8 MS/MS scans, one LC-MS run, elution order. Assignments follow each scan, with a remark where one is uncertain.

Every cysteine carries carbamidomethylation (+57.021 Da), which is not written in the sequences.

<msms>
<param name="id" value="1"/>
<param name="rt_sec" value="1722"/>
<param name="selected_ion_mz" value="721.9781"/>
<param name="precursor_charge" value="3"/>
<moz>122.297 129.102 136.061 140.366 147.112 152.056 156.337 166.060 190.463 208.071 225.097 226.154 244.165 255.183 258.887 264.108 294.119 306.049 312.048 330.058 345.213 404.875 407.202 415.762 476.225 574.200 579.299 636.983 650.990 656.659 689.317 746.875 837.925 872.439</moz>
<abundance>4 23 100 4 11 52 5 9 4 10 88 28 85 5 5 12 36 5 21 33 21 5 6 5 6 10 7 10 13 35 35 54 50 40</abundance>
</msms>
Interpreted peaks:
* 147.11 = y1 +K
* 244.17 = y2 +P
* 345.21 = y3 +T
* 872.44 = y8
* 579.30 = y10++ +RE
* 746.88 = y13++ +PTH
* 225.10 = b2 +SH
* 129.10 = y1-H2O
* 226.15 = y2-H2O
* 837.93 = y15-H3PO4++
* 294.12 = b3-H3PO4
* 407.20 = b4-H3PO4
* 574.20 = b5-H3PO4
* 689.32 = prec-H3PO4+++
ID: SHS(ph)LS(ph)PTHREDGQNITPK (prob. 95%) or S(ph)HSLS(ph)PTHREDGQNITPK (prob. 5%)
Calculated monoisotopic mass: 2162.9147 Da; Mass error: -1.0 ppm; Backbone bonds with an ion: 7 of 17

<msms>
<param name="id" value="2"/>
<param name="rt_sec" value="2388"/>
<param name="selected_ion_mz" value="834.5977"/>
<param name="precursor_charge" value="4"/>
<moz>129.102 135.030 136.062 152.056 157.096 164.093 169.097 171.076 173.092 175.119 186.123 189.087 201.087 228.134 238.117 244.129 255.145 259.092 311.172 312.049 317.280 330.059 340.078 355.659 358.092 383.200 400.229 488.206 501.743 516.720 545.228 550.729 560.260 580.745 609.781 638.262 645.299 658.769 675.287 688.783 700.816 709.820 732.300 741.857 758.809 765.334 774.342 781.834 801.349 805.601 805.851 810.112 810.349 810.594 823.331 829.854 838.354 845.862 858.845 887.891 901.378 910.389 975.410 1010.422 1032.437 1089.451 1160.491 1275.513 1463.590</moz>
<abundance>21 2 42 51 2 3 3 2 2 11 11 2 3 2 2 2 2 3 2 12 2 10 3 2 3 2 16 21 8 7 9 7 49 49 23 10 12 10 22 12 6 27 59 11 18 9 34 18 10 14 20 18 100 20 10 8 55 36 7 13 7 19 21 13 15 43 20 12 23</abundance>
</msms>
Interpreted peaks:
* 175.12 = y1 +R
* 400.23 = y3 +PQ
* 560.26 = y4 +C
* 675.29 = y5 +D
* 838.35 = y6 +Y
* 975.41 = y7 +H
* 488.21 = y7++
* 1032.44 = y8 +G
* 516.72 = y8++
* 1089.45 = y9 +G
* 545.23 = y9++
* 1160.49 = y10 +A
* 580.75 = y10++
* 1275.51 = y11 +D
* 638.26 = y11++
* 688.78 = y12++ +T
* 1463.59 = y13 +S
* 732.30 = y13++
* 781.83 = y14++ +V
* 810.35 = y15++ +G
* 845.86 = y16++ +A
* 910.39 = y17++ +E
* 1010.42 = y19++ +AE
* 186.12 = b2 +KG
* 550.73 = b9++
* 658.77 = b11++ +TD
* 758.81 = b13++ +AE
* 823.33 = b14++ +E
* 858.85 = b15++ +A
* 383.20 = y3-NH3
* 801.35 = y15-H2O++
* 901.38 = y17-H2O++
* 169.10 = b2-NH3
* 255.15 = b3-H3PO4
* 501.74 = b9-H3PO4++
* 609.78 = b11-H3PO4++
* 645.30 = b12-H3PO4++
* 709.82 = b13-H3PO4++
* 774.34 = b14-H3PO4++
* 810.11 = prec-H3PO4++++
* 129.10 = GV-CO internal
* 157.10 = GV internal
* 171.08 = ST-H2O internal
* 173.09 = AE-CO internal
* 189.09 = ST internal
* 201.09 = AE internal
* 228.13 = AGV internal
* 244.13 = GVS internal
* 259.09 = EE internal
ID: KGS(ph)TFRPMDTDAEEAGVSTDAGGHYDCPQR (prob. 65%) or KGST(ph)FRPMDTDAEEAGVSTDAGGHYDCPQR (prob. 30%)

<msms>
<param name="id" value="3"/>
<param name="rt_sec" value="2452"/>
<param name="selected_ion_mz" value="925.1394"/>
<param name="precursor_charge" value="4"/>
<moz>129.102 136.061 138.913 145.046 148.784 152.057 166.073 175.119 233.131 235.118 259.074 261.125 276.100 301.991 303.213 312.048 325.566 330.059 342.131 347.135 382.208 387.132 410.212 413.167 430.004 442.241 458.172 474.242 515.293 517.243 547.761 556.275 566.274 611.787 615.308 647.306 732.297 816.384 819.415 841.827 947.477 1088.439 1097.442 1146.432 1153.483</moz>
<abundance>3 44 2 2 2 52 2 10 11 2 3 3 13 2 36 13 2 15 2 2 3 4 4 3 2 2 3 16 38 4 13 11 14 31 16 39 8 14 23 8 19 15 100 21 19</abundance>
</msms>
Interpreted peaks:
* 175.12 = y1 +R
* 303.21 = y2 +K
* 515.29 = y4 +PD
* 816.38 = y7 +GED
* 1146.43 = y20++
* 261.13 = b2 +M(ox)L
* 566.27 = b5 +PHA
* 819.42 = b8 +PGV
* 410.21 = b8++
* 947.48 = b9 +Q
* 474.24 = b9++
* 547.76 = b10++ +M(ox)
* 611.79 = b11++ +Q
* 647.31 = b12++ +A
* 841.83 = y15-H3PO4++
* 1097.44 = y20-H3PO4++
* 233.13 = a2
* 235.12 = PH internal
* 276.10 = QM(ox) internal
* 342.13 = PED internal
* 347.14 = M(ox)QA internal
* 382.21 = PGVQ internal
* 413.17 = PEDA internal
ID: M(ox)LPHAPGVQM(ox)QAIPEDAVHEDS(ph)GDEDGEDPDKR (prob. 90%)
Calculated monoisotopic mass: 3696.5346 Da; Mass error: -1.6 ppm; Backbone bonds with an ion: 12 of 32

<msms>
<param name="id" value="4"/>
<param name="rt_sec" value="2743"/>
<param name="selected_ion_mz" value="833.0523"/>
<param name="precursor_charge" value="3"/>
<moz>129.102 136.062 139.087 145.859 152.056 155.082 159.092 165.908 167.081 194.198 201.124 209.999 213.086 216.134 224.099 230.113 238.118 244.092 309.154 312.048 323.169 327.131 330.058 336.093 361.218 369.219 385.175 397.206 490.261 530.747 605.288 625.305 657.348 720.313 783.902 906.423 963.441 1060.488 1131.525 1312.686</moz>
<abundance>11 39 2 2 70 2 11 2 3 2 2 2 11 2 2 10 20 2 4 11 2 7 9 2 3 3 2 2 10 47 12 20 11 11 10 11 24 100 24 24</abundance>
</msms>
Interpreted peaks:
* 361.22 = y3 +VSR
* 490.26 = y4 +E
* 605.29 = y5 +D
* 720.31 = y6 +D
* 963.44 = y9 +GSV
* 1060.49 = y10 +P
* 530.75 = y10++
* 1131.53 = y11 +A
* 216.13 = b2 +SK
* 155.08 = PG internal
* 201.12 = SI internal
* 213.09 = PD internal
* 327.13 = NPD internal
* 397.21 = PDLA internal
ID: SKSISSS(ph)NPDLAVAPGSVDDEVSR (prob. 30%) or SKS(ph)ISSSNPDLAVAPGSVDDEVSR (prob. 20%) or SKSIS(ph)SSNPDLAVAPGSVDDEVSR (prob. 15%) or SKSISS(ph)SNPDLAVAPGSVDDEVSR (prob. 15%)

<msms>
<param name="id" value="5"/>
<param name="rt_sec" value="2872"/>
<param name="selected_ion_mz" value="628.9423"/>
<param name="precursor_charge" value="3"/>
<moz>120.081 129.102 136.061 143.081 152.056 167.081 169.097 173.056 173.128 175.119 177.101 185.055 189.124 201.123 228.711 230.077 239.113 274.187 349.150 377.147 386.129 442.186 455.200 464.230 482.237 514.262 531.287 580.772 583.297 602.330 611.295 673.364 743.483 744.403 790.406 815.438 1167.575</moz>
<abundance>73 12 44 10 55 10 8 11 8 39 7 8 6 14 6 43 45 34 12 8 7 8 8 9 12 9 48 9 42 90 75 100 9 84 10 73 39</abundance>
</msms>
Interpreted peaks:
* 175.12 = y1 +R
* 274.19 = y2 +V
* 531.29 = y4 +QE
* 602.33 = y5 +A
* 673.36 = y6 +A
* 744.40 = y7 +A
* 815.44 = y8 +A
* 173.06 = b2 +DG
* 230.08 = b3 +G
* 377.15 = b4 +F
* 514.26 = y4-NH3
* 349.15 = a4
* 143.08 = AA internal
* 120.08 = imm(F)
ID: DGGFSSPS(ph)PSAAAAAQEVR (prob. 50%) or DGGFSS(ph)PSPSAAAAAQEVR (prob. 35%) or DGGFSSPSPS(ph)AAAAAQEVR (prob. 10%) or DGGFS(ph)SPSPSAAAAAQEVR (prob. 5%)

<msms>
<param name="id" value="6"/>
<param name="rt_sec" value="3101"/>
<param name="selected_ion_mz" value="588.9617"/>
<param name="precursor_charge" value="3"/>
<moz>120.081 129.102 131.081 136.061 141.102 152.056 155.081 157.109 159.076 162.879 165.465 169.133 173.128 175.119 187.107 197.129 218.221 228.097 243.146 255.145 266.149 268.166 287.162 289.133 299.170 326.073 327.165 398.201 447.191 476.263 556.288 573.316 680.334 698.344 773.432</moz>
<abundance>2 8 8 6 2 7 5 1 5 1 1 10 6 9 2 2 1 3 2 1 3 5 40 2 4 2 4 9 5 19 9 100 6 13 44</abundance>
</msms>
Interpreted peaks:
* 175.12 = y1 +R
* 476.26 = y4 +GIM
* 573.32 = y5 +P
* 287.16 = y5++
* 773.43 = y7 +SL
* 159.08 = b2 +SA
* 326.07 = b3 +S(ph)
* 447.19 = b8++
* 157.11 = y1-H2O
* 289.13 = y2-NH3
* 556.29 = y5-NH3
* 228.10 = b3-H3PO4
* 327.17 = b4-H3PO4
* 698.34 = b7-H3PO4
* 398.20 = b8-H3PO4++
* 131.08 = a2
* 155.08 = PG internal
* 169.13 = PV-CO internal
* 187.11 = VS internal
* 197.13 = PV internal
* 243.15 = NK internal
* 268.17 = LPG internal
ID: SAS(ph)VNKEPVSLPGIMR (prob. 90%) or S(ph)ASVNKEPVSLPGIMR (prob. 10%)
Calculated monoisotopic mass: 1763.8641 Da; Mass error: -0.5 ppm; Backbone bonds with an ion: 7 of 15

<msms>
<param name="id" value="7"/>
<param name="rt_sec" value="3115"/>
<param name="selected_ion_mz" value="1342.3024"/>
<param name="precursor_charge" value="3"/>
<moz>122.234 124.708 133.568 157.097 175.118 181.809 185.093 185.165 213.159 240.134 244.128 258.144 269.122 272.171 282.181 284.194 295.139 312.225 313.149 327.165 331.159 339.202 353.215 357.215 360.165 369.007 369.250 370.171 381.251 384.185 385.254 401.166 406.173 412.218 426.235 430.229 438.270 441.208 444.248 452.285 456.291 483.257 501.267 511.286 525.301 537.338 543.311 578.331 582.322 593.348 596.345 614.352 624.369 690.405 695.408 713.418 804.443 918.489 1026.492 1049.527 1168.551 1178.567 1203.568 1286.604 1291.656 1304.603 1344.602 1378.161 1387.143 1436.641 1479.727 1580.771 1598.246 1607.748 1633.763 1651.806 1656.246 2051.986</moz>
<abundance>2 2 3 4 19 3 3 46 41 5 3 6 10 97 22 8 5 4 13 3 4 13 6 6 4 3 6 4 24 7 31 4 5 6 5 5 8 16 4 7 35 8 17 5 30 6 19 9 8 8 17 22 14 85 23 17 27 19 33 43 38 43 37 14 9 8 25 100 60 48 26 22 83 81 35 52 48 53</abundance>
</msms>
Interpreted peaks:
* 175.12 = y1 +R
* 272.17 = y2 +P
* 385.25 = y3 +I
* 593.35 = y5 +HA
* 690.41 = y6 +P
* 804.44 = y7 +N
* 918.49 = y8 +N
* 1049.53 = y9 +M
* 1178.57 = y10 +E
* 1291.66 = y11 +L
* 1479.73 = y13 +TS
* 1580.77 = y14 +T
* 1651.81 = y15 +A
* 2051.99 = y19
* 1026.49 = y19++
* 1344.60 = y25++
* 1436.64 = y27++ +PS
* 1304.60 = y39+++
* 213.16 = b2 +IV
* 312.23 = b3 +V
* 369.25 = b4 +G
* 543.31 = b6 +SS
* 713.42 = b8 +VA
* 1203.57 = y23-H3PO4++
* 1607.75 = y32-H3PO4++
* 438.27 = b5-H2O
* 525.30 = b6-H2O
* 624.37 = b7-H2O
* 695.41 = b8-H2O
* 185.17 = a2
* 157.10 = VG internal
* 185.09 = PS internal
* 240.13 = SVA-H2O internal
* 244.13 = VGS internal
* 258.14 = SVA internal
* 269.12 = PGN internal
* 282.18 = AIP internal
* 331.16 = VGSS internal
* 370.17 = PGNT internal
* 384.19 = NTAP internal
* 401.17 = PTSD internal
* 441.21 = PGNTA internal
ID: IVVGSSVAPGNTAPSPSS(ph)PTSPTSDATTSLEMNNPHAIPR (prob. 55%) or IVVGSSVAPGNTAPSPSSPTS(ph)PTSDATTSLEMNNPHAIPR (prob. 35%)

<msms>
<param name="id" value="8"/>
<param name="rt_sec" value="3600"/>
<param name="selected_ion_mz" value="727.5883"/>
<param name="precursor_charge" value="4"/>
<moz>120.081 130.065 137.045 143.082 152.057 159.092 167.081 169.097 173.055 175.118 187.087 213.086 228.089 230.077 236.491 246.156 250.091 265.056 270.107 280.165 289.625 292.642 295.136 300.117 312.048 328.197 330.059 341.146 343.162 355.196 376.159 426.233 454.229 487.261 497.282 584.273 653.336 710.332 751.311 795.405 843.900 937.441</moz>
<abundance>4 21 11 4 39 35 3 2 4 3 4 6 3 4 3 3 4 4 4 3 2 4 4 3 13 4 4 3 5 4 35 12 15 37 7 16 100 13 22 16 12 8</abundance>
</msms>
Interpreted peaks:
* 175.12 = y1 +R
* 246.16 = y2 +A
* 487.26 = y5 +PGS
* 751.31 = y7 +PS(ph)
* 376.16 = y7++
* 341.15 = b4
* 454.23 = b5 +L
* 843.90 = b17++
* 653.34 = y7-H3PO4
* 795.41 = y9-H3PO4
* 426.23 = a5
* 143.08 = AA internal
* 169.10 = AP internal
* 213.09 = PD internal
* 265.06 = PS(ph) internal
* 270.11 = GPD internal
* 159.09 = imm(W)
ID: AGPDLPSLPSHALEDEGWAAAAPS(ph)PGSAR (prob. 90%)
Calculated monoisotopic mass: 2906.3236 Da; Mass error: +0.2 ppm; Backbone bonds with an ion: 7 of 28

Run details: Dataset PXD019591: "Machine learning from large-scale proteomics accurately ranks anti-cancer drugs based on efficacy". The biological material was derived from Homo sapiens. Experimental condition: material: cancer cell line. Cleaved with trypsin. The measurements were made on Q Exactive Plus.